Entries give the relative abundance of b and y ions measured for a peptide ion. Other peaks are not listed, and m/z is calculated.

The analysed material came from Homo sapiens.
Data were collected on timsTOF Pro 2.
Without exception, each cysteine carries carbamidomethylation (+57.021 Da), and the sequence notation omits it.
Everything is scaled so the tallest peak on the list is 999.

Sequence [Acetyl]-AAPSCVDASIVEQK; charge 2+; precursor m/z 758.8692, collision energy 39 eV
282.145	999	b3+
369.177	588	b4+
1113.525	602	b11+
1235.594	691	y11+
1332.646	338	y12+

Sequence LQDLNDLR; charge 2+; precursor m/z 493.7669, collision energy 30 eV
242.150	497	b2+
288.203	409	y2+
357.177	380	b3+
403.230	64	y3+
517.273	415	y4+
630.357	257	y5+
745.384	999	y6+
873.442	310	y7+

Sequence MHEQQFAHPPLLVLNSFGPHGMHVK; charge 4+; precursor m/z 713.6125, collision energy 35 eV
269.107	999	b2+
327.637	398	b5++
354.684	645	y6++
383.240	70	y3+
398.149	285	b3+
401.171	354	b6++
403.211	430	y7++
431.721	670	y8++
505.219	341	b8++
505.255	519	y9++
514.281	430	y4+
526.208	63	b4+
548.771	430	y10++
553.745	272	b9++
571.302	341	y5+
602.272	436	b10++
605.793	272	y11++
654.266	133	b5+
658.814	266	b11++
662.335	272	y12++
711.869	139	y13++
715.356	285	b12++
764.890	63	b13++
801.335	303	b6+
805.414	316	y7+
821.432	310	b14++
862.435	544	y8+
872.372	310	b7+
873.480	183	y16++
878.454	398	b15++
921.970	247	b16++
922.006	215	y17++
995.504	259	b17++
1009.431	139	b8+
1026.054	70	y19++
1096.536	63	y10+
1169.581	278	b21++
1210.579	171	y11+
1323.663	63	y12+

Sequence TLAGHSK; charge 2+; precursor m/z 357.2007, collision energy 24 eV
215.139	250	b2+
234.145	364	y2+
286.176	520	b3+
371.204	541	y3+
428.225	489	y4+
499.262	999	y5+
612.346	270	y6+

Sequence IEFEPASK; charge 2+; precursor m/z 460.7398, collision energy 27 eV
243.134	267	b2+
305.182	278	y3+
390.202	182	b3+
402.235	999	y4+
531.277	216	y5+
678.346	465	y6+
807.388	568	y7+

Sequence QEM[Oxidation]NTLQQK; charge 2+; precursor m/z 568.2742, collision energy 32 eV
258.108	802	b2+
275.171	577	y2+
403.230	520	y3+
405.144	647	b3+
516.314	915	y4+
617.362	310	y5+
620.234	338	b5+
731.405	999	y6+
878.440	633	y7+
1007.483	310	y8+

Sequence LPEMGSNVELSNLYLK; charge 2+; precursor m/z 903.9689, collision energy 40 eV
260.197	999	y2+
340.187	410	b3+
423.260	910	y3+
471.227	410	b4+
729.324	214	b7+
737.419	410	y6+
828.392	642	b8+
850.503	232	y7+
979.546	178	y8+
1078.614	446	y9+

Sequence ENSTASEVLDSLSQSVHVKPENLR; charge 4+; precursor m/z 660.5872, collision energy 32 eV
428.256	666	y7++
503.210	105	b5+
589.836	428	y10++
590.242	371	b6+
628.341	342	y5+
653.865	704	y11++
697.381	333	y12++
719.284	371	b7+
753.923	285	y13++
756.436	190	y6+
797.439	342	y14++
818.353	638	b8+
854.952	999	y15++
855.505	257	y7+
911.495	409	y16++
961.029	266	y17++
992.564	247	y8+
1025.550	533	y18++

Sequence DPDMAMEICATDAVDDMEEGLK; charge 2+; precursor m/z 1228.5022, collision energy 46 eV
260.197	592	y2+
317.218	355	y3+
328.114	434	b3+
446.261	329	y4+
459.154	999	b4+
530.192	841	b5+
575.304	276	y5+
661.232	500	b6+
706.344	394	y6+
790.275	618	b7+
821.371	605	y7+
903.359	644	b8+
936.398	408	y8+
1063.389	683	b9+
1106.503	263	y10+
1134.426	131	b10+
1221.530	158	y11+
1235.474	131	b11+
1322.578	618	y12+
1421.538	342	b13+
1553.646	381	y14+

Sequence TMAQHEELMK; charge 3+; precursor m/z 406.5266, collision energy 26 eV
278.153	380	y2+
349.650	591	b6++
393.694	999	y6++
493.242	929	y8++
569.250	324	b5+
649.323	394	y5+
786.381	295	y6+
914.440	380	y7+
985.477	352	y8+